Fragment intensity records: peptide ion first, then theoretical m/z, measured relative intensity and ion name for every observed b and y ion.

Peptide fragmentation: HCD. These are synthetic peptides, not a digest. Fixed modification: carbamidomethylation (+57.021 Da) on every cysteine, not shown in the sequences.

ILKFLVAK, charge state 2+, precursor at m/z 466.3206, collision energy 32
705.4658,100%[y(6)]  577.3708,61%[y(5)]
818.5499,40%[y(7)]  409.7786,28%[y(7)++]
218.1499,23%[y(2)]  353.2365,21%[y(6)++]
147.1128,20%[y(1)]  227.1754,18%[b(2)]
317.2183,17%[y(3)]  430.3024,16%[y(4)]
502.3388,8%[b(4)]  615.4229,5%[b(5)]
714.4913,4%[b(6)]  355.2704,2%[b(3)]
785.5284,2%[b(7)]

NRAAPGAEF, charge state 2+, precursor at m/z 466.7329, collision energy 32
638.3369,100%[b(7)]  166.0863,91%[y(1)]
767.3795,88%[b(8)]  567.2997,55%[b(6)]
413.2256,49%[b(4)]  319.6721,15%[b(7)++]
520.2402,12%[y(5)]  342.1884,7%[b(3)]
284.1535,6%[b(6)++]  271.1513,6%[b(2)]
295.1288,4%[y(2)]  384.1934,2%[b(8)++]
510.2783,2%[b(5)]  255.6428,1%[b(5)++]
207.1164,1%[b(4)++]  366.1660,1%[y(3)]
591.2773,1%[y(6)]

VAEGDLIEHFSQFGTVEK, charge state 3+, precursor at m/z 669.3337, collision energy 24
918.4442,100%[y(16)++]  953.9627,56%[y(17)++]
171.1128,46%[b(2)]  853.9229,41%[y(15)++]
654.8146,8%[y(11)++]  267.1501,8%[y(5)++]
767.8986,8%[y(13)++]  825.4121,8%[y(14)++]
300.1554,7%[b(3)]  147.1128,7%[y(1)]
711.3566,7%[y(12)++]  1042.5204,6%[y(9)]
680.3614,4%[y(6)]  590.2933,4%[y(10)++]
895.4520,4%[y(8)]  276.1554,3%[y(2)]
533.2930,2%[y(5)]  1308.6219,2%[y(11)]

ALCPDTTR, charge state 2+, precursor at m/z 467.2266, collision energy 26
589.2940,100%[y(5)]  375.1660,57%[y(6)++]
749.3246,48%[y(6)]  345.1591,18%[b(3)]
185.1284,14%[b(2)]  377.2143,9%[y(3)]
492.2412,6%[y(4)]  295.1506,5%[y(5)++]
175.1190,3%[y(1)]  276.1666,2%[y(2)]
431.7080,1%[y(7)++]  862.4088,1%[y(7)]

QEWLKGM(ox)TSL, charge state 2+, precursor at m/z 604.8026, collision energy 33
219.1339,100%[y(2)]  539.2553,93%[b(9)++]
132.1019,82%[y(1)]  652.3334,65%[y(6)]
951.4968,61%[y(8)]  258.1085,59%[b(2)]
444.1878,43%[b(3)]  765.4175,40%[y(7)]

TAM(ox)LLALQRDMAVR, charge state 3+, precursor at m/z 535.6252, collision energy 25
716.8918,100%[y(12)++]  643.3741,65%[y(11)++]
530.2900,53%[y(9)++]  586.8320,48%[y(10)++]
173.0921,23%[b(2)]  494.7715,12%[y(8)++]
320.1275,10%[b(3)]  752.4103,8%[y(13)++]
433.2115,5%[b(4)]  438.2294,5%[y(7)++]
175.1190,4%[y(1)]  546.2956,2%[b(5)]
374.2001,2%[y(6)++]  476.2650,2%[y(4)]
591.2919,2%[y(5)]

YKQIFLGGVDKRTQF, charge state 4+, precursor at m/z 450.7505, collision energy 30
504.2671,100%[y(9)++]  560.8091,62%[y(10)++]
561.3031,35%[b(10)++]  166.0863,20%[y(1)]
533.3082,14%[b(4)]  680.3766,13%[b(5)]
475.7563,13%[y(8)++]  794.4155,12%[y(6)]
420.2242,11%[b(3)]  679.3886,10%[y(5)]
634.3433,9%[y(11)++]  292.1656,8%[b(2)]
447.2456,6%[y(7)++]  1007.5269,5%[y(9)]
397.7114,5%[y(6)++]  551.2936,5%[y(4)]
546.3105,4%[y(14)+++]  340.1979,4%[y(5)++]
340.6920,3%[b(5)++]  545.6386,2%[b(14)+++]
950.5054,1%[y(8)]  690.8853,1%[y(12)++]
374.2085,1%[y(10)+++]

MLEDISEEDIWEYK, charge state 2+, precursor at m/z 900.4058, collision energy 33
1198.5262,100%[y(9)]  245.1318,86%[b(2)]
625.2980,70%[y(4)]  489.2014,61%[b(4)]
310.1761,40%[y(2)]  982.4517,24%[y(7)]
1111.4943,22%[y(8)]  1311.6104,22%[y(10)]
738.3821,22%[y(5)]  1426.6372,21%[y(11)]
374.1744,21%[b(3)]  1555.6798,20%[y(12)]
439.2187,19%[y(3)]  853.4091,16%[y(6)]
147.1128,14%[y(1)]  602.2854,3%[b(5)]

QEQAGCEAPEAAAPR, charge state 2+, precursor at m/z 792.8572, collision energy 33
711.3784,100%[y(7)]  1128.5103,72%[y(11)]
782.4155,53%[y(8)]  1199.5474,49%[y(12)]
911.4581,36%[y(9)]  258.1085,27%[b(2)]
272.1717,25%[y(2)]  1071.4888,24%[y(10)]
485.2831,24%[y(5)]  343.2088,21%[y(3)]
386.1670,18%[b(3)]  1327.6060,18%[y(13)]
414.2459,14%[y(4)]  175.1190,9%[y(1)]
514.2256,7%[b(5)]  614.3256,5%[y(6)]

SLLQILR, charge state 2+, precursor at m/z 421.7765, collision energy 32
642.4297,100%[y(5)]  529.3456,68%[y(4)]
201.1234,40%[b(2)]  401.2871,36%[y(3)]
175.1190,24%[y(1)]  288.2030,11%[y(2)]
314.2074,3%[b(3)]  321.7185,2%[y(5)++]
755.5138,2%[y(6)]  442.2660,1%[b(4)]
265.1765,1%[y(4)++]

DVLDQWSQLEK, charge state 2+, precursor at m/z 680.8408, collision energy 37
215.1026,100%[b(2)]  790.4094,77%[y(6)]
1033.4949,72%[y(8)]  604.3301,72%[y(5)]
147.1128,48%[y(1)]  389.2395,45%[y(3)]
918.4680,40%[y(7)]  1146.5790,33%[y(9)]
517.2980,20%[y(4)]  443.2137,18%[b(4)]